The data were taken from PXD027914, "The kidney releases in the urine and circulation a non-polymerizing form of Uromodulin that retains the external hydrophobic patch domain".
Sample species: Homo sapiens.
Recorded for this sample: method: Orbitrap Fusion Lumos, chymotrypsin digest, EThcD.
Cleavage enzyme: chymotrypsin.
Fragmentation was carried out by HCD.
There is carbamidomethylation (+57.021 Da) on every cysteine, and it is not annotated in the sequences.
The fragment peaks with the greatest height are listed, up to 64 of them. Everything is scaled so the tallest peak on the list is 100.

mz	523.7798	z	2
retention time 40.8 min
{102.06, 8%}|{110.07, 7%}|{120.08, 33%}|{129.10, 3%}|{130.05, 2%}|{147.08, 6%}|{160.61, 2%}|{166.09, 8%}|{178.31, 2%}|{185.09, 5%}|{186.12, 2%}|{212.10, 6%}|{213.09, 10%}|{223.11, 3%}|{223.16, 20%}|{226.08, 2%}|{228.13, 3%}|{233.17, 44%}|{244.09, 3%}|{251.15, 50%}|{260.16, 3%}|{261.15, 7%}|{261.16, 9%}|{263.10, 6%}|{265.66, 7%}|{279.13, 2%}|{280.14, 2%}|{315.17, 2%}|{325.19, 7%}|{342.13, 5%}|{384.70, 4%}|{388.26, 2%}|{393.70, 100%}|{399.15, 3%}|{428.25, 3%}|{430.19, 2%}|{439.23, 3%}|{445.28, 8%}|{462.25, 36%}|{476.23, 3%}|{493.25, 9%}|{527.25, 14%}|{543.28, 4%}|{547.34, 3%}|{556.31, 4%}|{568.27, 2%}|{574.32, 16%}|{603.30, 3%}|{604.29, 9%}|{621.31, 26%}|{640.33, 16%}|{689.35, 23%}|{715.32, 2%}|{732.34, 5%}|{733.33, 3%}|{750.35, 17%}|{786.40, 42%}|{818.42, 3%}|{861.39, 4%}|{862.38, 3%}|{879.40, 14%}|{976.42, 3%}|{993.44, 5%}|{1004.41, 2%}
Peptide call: FLPDEGKLQ, 99%
Modified residues: none
Theoretical neutral mass: 1045.5444 Da
Bond coverage: 7 of 8
From protein: Alpha-1-antitrypsin (SERPINA1, P01009)
Observed mass: 1045.545 Da
Termini: one end was not made by the enzyme
Residues the ladder does not order: F1-L2
Assignments:
{102.06, 8%} Imm-E|{110.07, 7%} ?|{120.08, 33%} Imm-F|{129.10, 3%} ?|{130.05, 2%} y(1)-NH3|{147.08, 6%} y(1)|{160.61, 2%} ?|{166.09, 8%} ?|{178.31, 2%} ?|{185.09, 5%} int(PD-CO)|{186.12, 2%} int(GK)|{212.10, 6%} ?|{213.09, 10%} int(PD)|{223.11, 3%} ?|{223.16, 20%} ?|{226.08, 2%} ?|{228.13, 3%} ?|{233.17, 44%} a(2)|{244.09, 3%} ?|{251.15, 50%} ?|{260.16, 3%} y(2)|{261.15, 7%} ?|{261.16, 9%} b(2)|{263.10, 6%} ?|{265.66, 7%} ?|{279.13, 2%} ?|{280.14, 2%} ?|{315.17, 2%} int(EGK)|{325.19, 7%} ?|{342.13, 5%} int(PDE)|{384.70, 4%} y(7)-H2O++|{388.26, 2%} y(3)|{393.70, 100%} y(7)++|{399.15, 3%} int(PDEG)|{428.25, 3%} y(4)-NH3|{430.19, 2%} int(DEGK)|{439.23, 3%} ?|{445.28, 8%} y(4)|{462.25, 36%} ?|{476.23, 3%} ?|{493.25, 9%} ?|{527.25, 14%} int(PDEGK)|{543.28, 4%} ?|{547.34, 3%} ?|{556.31, 4%} y(5)-H2O|{568.27, 2%} ?|{574.32, 16%} y(5)|{603.30, 3%} ?|{604.29, 9%} ?|{621.31, 26%} ?|{640.33, 16%} int(PDEGKL)|{689.35, 23%} y(6)|{715.32, 2%} ?|{732.34, 5%} ?|{733.33, 3%} ?|{750.35, 17%} ?|{786.40, 42%} y(7)|{818.42, 3%} ?|{861.39, 4%} ?|{862.38, 3%} ?|{879.40, 14%} ?|{976.42, 3%} ?|{993.44, 5%} ?|{1004.41, 2%} ?